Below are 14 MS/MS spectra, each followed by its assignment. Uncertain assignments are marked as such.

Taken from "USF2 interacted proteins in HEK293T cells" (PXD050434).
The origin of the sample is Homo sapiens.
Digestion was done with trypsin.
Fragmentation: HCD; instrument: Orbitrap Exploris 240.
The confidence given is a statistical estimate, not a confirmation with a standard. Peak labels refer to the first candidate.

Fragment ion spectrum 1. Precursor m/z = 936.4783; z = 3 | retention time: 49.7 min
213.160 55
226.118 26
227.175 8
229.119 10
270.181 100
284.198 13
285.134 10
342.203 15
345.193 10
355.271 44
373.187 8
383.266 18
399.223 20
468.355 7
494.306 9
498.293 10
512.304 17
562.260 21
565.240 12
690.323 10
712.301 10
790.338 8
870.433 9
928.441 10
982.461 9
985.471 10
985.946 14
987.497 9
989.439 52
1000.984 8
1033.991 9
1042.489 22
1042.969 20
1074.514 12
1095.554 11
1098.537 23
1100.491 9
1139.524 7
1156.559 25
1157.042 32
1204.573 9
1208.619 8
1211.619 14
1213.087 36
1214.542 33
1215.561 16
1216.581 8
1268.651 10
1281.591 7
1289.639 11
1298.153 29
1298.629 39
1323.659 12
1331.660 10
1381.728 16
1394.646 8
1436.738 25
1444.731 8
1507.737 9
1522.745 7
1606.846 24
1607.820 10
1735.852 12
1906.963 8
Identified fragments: 562.260 y5, 690.323 y6 +Q, 989.439 y9 +PSD, 1214.542 y11 +PQ, 928.441 y16++, 985.946 y17++ +D, 1042.489 y18++ +L, 1156.559 y20++ +DI, 1213.087 y21++ +L, 1298.153 y23++ +GI, 213.160 b2 +LV, 270.181 b3 +G, 383.266 b4 +I, 1033.991 y18-NH3++, 1204.573 y21-NH3++, 1289.639 y23-NH3++, 355.271 a4, 226.118 PQ internal, 227.175 IL internal, 229.119 LD internal, 284.198 GIL internal, 285.134 HF internal, 342.203 ILD internal, 399.223 GILD internal, 565.240 PSDQH internal, 712.301 PSDQHF internal
Match: LVGILDILDEENRLPQPSDQHFTSA (90%)

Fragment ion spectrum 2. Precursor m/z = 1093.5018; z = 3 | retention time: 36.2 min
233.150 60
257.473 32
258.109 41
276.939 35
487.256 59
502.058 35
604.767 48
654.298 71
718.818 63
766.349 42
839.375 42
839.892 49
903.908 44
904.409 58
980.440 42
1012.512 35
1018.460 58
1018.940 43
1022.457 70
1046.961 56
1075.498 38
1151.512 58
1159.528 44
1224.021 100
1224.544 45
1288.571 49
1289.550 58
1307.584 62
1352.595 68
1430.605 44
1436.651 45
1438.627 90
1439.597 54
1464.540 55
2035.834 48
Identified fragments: 766.349 y6, 1224.021 y21++, 1288.571 y22++ +E, 1352.595 y23++ +K, 1438.627 y25++ +TA, 1307.584 b24++
Match: TTLSTAKELNM[Oxidation]PFSGGQDSFSKFTMEMVR plus a sodium ion in place of a proton (+21.982 Da), site not determined (40%)

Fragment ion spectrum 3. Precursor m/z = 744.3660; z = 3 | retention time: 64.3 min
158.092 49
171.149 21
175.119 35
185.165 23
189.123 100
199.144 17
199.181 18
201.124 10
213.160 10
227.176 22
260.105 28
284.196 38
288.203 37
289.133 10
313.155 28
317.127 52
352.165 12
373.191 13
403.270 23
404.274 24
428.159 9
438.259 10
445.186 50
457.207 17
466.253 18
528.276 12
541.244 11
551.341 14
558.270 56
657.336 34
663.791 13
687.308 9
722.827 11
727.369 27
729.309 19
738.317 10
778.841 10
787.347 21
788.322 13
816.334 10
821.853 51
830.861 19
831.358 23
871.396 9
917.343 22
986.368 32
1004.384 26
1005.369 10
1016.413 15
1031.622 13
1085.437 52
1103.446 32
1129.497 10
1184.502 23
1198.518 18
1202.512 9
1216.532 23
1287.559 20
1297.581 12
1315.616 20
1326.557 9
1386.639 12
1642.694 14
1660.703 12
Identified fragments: 189.123 y2 +VA, 317.127 b3 +NAM, 445.186 b4 +Q, 558.270 b5 +I, 657.336 b6 +V, 687.308 b12++, 722.827 b13++ +A, 787.347 b14++ +E, 1660.703 b15 +S, 830.861 b15++, 428.159 b4-NH3, 541.244 b5-NH3, 778.841 b14-NH3++, 1642.694 b15-H2O, 821.853 b15-H2O++, 871.396 b16-H2O++, 158.092 a2, 289.133 a3, 284.196 VLA internal, 373.191 MQI internal, 831.358 b15++ M+1
Match: NAMQIVGFMDHEAESVLAVVA (90%)

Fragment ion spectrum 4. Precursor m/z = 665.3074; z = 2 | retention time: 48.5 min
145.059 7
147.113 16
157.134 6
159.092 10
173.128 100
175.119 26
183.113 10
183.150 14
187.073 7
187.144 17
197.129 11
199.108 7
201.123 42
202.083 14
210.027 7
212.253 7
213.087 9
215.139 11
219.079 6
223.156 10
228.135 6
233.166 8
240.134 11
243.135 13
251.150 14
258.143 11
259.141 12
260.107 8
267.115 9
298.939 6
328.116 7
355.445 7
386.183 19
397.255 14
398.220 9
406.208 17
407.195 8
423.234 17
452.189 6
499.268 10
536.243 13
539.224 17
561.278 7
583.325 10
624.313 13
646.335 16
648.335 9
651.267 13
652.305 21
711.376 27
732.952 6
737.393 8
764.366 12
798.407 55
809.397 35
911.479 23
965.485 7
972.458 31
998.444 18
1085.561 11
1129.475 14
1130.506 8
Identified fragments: 147.113 y1 +K, 407.195 y3 +ME, 536.243 y4 +E, 651.267 y5 +D, 998.444 y8 +SFL, 1129.475 y9 +M, 201.123 b2 +SI, 258.143 y2-H2O, 183.113 b2-H2O, 173.128 a2
Match: SIMSFLDEMEK (99%)

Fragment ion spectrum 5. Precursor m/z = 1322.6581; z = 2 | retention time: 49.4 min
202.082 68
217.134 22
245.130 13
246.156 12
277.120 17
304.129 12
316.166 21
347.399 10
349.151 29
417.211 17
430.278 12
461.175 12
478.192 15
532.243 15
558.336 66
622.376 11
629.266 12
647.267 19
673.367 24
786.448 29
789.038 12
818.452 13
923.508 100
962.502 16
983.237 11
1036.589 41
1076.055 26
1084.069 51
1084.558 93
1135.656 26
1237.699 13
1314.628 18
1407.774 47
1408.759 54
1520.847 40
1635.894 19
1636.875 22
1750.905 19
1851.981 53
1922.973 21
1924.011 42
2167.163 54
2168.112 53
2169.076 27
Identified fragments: 246.156 y2 +AR, 430.278 y4 +AL, 558.336 y5 +Q, 673.367 y6 +D, 786.448 y7 +L, 923.508 y8 +H, 1036.589 y9 +I, 1135.656 y10 +V, 1407.774 y13 +GNT, 1520.847 y14 +L, 1635.894 y15 +D, 818.452 y15++, 1750.905 y16 +D, 1851.981 y17 +T, 1922.973 y18 +A, 1084.069 y20++ +PF, 202.082 b2 +SN, 349.151 b3 +F, 478.192 b4 +E, 217.134 PF-CO internal, 245.130 PF internal, 277.120 FE internal, 316.166 PFA internal, 417.211 PFAT internal, 532.243 PFATD internal, 647.267 PFATDD internal
Match: SNFEPFATDDLGNTVIHLDQALAR (99%)

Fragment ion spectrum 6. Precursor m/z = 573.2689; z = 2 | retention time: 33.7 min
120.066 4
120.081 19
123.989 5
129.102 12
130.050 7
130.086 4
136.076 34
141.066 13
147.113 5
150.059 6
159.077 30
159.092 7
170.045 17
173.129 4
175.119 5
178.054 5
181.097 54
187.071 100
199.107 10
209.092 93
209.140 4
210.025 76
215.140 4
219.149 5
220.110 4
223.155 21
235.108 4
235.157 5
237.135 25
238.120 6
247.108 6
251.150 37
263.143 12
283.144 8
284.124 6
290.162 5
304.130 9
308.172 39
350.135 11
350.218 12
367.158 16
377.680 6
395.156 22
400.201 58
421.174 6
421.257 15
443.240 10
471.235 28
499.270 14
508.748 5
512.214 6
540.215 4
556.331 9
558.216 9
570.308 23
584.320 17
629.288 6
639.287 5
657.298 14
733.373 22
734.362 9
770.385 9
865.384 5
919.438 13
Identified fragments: 150.059 y1 +M, 263.143 y2 +I, 400.201 y3 +H, 499.270 y4 +V, 570.308 y5 +A, 733.373 y6 +Y, 919.438 y8 +GE, 508.748 y9++ +P, 284.124 b3 +EPG, 209.092 b2-H2O, 395.156 b4-H2O, 558.216 b5-H2O, 865.384 b8-H2O, 199.107 a2, 308.172 AVH internal, 350.135 GEY internal, 350.218 VHI internal, 421.174 GEYA internal, 421.257 AVHI internal, 471.235 YAVH internal, 136.076 immonium Y
Match: EPGEYAVHIM (99%)

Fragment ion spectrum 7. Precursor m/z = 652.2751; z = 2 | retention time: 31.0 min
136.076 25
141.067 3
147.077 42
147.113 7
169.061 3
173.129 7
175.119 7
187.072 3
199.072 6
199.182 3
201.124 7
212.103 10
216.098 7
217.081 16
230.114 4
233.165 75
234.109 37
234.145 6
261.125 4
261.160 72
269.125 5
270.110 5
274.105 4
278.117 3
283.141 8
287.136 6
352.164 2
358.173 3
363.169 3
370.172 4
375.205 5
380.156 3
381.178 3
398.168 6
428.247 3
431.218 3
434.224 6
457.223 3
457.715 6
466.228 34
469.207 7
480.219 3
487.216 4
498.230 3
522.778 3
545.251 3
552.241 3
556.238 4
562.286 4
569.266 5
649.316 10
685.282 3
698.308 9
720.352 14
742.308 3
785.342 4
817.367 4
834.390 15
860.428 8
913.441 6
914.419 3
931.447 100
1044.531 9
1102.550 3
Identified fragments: 147.077 y1 +Q, 234.109 y2 +S, 381.178 y3 +F, 187.072 b2 +EG, 487.216 b5 +TQA, 216.098 y2-H2O, 217.081 y2-NH3, 363.169 y3-H2O, 169.061 b2-H2O, 270.110 b3-H2O, 398.168 b4-H2O, 469.207 b5-H2O, 556.238 b6-H2O, 685.282 b7-H2O, 742.308 b8-H2O, 269.125 GTQ-H2O internal, 274.105 SEG internal, 287.136 GTQ internal, 358.173 GTQA internal, 136.076 immonium Y
Match: EGTQASEGYFSQ (90%)

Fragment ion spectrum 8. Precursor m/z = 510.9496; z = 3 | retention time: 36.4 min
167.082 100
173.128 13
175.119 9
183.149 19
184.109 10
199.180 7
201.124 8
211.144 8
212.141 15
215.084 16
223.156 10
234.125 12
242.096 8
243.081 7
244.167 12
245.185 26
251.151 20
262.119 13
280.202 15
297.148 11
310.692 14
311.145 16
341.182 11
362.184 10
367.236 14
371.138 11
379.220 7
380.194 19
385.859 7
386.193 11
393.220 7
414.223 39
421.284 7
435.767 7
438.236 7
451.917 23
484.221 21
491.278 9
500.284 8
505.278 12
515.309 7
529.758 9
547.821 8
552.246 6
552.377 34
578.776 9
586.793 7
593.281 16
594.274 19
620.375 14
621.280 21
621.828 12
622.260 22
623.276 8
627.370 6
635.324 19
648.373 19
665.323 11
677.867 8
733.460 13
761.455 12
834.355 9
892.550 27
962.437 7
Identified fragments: 245.185 y2 +LL, 552.377 y5 +PPI, 892.550 y8 +PDK, 515.309 y9++ +H, 627.370 y11-H2O++, 242.096 b2-H2O, 243.081 b2-NH3, 371.138 b3-H2O, 484.221 b4-H2O, 621.280 b5-H2O, 622.260 b5-NH3, 311.145 b5-H2O++, 834.355 b7-NH3, 962.437 b8-NH3, 529.758 b9-H2O++, 578.776 b10-NH3++, 635.324 b11-NH3++, 505.278 prec-NH3+++, 341.182 PDK internal, 362.184 ELH-H2O internal, 380.194 ELH internal, 421.284 PPIL internal, 438.236 PDKP internal, 648.373 PDKPPI internal
Match: QMELHPDKPPILL (90%)

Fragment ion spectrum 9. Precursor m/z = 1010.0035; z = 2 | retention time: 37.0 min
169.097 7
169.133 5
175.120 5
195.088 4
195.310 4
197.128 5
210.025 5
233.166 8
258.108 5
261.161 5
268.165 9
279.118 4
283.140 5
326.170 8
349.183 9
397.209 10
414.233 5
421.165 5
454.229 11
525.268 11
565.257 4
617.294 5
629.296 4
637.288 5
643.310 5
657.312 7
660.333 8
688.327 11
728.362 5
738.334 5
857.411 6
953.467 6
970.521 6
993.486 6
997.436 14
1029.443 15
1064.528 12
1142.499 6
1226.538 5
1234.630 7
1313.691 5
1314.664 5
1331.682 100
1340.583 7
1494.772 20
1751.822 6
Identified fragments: 175.120 y1 +R, 349.183 y3 +SS, 565.257 y5 +TD, 993.486 y9, 1064.528 y10 +A, 1234.630 y12 +GI, 1331.682 y13 +P, 169.097 b2 +AP, 268.165 b3 +V, 397.209 b4 +E, 525.268 b5 +Q, 688.327 b6 +Y, 1314.664 y13-NH3, 660.333 a6, 169.133 PV-CO internal, 197.128 PV internal, 258.108 EQ internal, 326.170 PVE internal, 454.229 PVEQ internal, 617.294 PVEQY internal
Match: APVEQYPGIAVETVTDSSR (99%)

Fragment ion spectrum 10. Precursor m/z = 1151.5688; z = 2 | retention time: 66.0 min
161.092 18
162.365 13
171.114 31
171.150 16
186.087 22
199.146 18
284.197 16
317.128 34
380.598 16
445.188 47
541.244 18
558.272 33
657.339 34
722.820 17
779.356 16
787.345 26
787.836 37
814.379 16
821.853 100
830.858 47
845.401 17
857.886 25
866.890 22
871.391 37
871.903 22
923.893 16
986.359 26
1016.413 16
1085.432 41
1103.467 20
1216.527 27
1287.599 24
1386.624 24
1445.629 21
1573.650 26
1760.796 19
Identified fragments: 161.092 y2 +AA, 186.087 b2 +NA, 317.128 b3 +M, 445.188 b4 +Q, 558.272 b5 +I, 657.339 b6 +V, 722.820 b13++, 787.345 b14++ +E, 830.858 b15++ +S, 541.244 b5-NH3, 821.853 b15-H2O++, 871.391 b16-H2O++, 171.114 AV internal, 171.150 VV-CO internal, 199.146 VV internal, 284.197 VLA internal
Match: NAMQIVGFMDHEAESVLAVVAA (90%)

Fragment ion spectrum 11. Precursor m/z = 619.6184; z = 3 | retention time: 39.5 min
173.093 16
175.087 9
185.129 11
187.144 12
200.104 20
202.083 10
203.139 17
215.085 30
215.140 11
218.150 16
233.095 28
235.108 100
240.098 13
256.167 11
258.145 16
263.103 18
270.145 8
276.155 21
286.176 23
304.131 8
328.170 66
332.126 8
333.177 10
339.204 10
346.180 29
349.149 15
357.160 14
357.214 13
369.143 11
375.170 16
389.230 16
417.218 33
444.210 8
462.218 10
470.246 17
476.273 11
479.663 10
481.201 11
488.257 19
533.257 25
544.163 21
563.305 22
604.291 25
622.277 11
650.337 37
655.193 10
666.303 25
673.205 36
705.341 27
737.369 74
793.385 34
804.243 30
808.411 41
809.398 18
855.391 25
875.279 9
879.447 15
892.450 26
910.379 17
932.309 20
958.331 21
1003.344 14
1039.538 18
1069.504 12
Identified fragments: 218.150 y2 +AK, 333.177 y3 +D, 462.218 y4 +E, 533.257 y5 +A, 604.291 y6 +A, 705.341 y7 +T, 200.104 b2 +AQ, 666.303 b6, 910.379 b8 +ED, 444.210 y4-H2O
Match: AQVTELEDELTAAEDAK and an aluminium ion in place of three protons (+23.958 Da), position not fixed by the fragments (40%)

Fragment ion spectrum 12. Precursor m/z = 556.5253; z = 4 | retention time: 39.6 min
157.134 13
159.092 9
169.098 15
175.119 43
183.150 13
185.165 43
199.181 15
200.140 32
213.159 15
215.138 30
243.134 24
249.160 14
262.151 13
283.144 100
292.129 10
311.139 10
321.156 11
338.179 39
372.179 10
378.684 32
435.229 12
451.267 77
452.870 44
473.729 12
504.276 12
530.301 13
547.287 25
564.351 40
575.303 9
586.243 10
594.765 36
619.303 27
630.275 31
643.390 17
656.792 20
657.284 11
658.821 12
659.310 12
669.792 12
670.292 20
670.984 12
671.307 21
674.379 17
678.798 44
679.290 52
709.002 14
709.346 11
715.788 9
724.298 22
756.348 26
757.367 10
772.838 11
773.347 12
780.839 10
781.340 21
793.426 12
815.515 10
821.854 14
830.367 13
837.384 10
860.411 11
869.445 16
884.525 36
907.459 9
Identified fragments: 175.119 y1 +R, 338.179 y2 +Y, 451.267 y3 +L, 564.351 y4 +L, 793.426 y6 +ND, 907.459 y7 +N, 594.765 y9++ +D[Cation:Ca]K, 860.411 y14++, 670.984 y16+++ +YQ, 213.159 b2 +VL, 504.276 b4 +YQ, 658.821 b11++, 830.367 b14++ +NND, 321.156 y2-NH3, 821.854 b14-NH3++, 185.165 a2
Match: VLYQVEGFVDKNNDLLYR + a calcium ion in place of two protons (+37.947 Da) (site open) (90%)

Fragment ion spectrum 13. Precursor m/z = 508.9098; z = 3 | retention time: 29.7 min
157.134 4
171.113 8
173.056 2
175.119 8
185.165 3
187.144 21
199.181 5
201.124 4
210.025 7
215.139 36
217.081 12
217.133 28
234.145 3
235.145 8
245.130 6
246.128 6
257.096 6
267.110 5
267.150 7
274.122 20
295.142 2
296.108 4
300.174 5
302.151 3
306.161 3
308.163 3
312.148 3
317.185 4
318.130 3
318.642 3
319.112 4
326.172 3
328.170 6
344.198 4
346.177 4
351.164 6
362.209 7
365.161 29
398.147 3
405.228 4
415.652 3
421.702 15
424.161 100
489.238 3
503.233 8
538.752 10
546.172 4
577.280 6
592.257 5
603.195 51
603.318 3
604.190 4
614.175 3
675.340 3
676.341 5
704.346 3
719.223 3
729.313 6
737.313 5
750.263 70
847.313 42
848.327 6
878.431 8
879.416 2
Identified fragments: 267.110 b2 +HE, 398.147 b3 +M, 592.257 b5 +PP, 729.313 b6 +H, 365.161 b6++, 421.702 b7++ +I, 503.233 b8++ +Y, 538.752 b9++ +A, 217.081 y2-H2O, 318.130 y3-H2O
Match: HEMPPHIYAITDT (85%)

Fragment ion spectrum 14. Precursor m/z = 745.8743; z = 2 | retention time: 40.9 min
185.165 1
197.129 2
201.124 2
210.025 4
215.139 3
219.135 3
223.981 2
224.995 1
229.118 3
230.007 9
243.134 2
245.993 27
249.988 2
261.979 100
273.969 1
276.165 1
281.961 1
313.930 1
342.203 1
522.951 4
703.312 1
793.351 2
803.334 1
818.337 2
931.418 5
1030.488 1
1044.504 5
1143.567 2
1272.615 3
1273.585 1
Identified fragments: 219.135 y2 +IS, 703.312 b6, 818.337 b7 +D, 931.418 b8 +L, 1044.504 b9 +L, 1143.567 b10 +V, 1272.615 b11 +E, 201.124 y2-H2O
Match: LKDC[Carbamidomethyl]GEDLLVEIS (90%)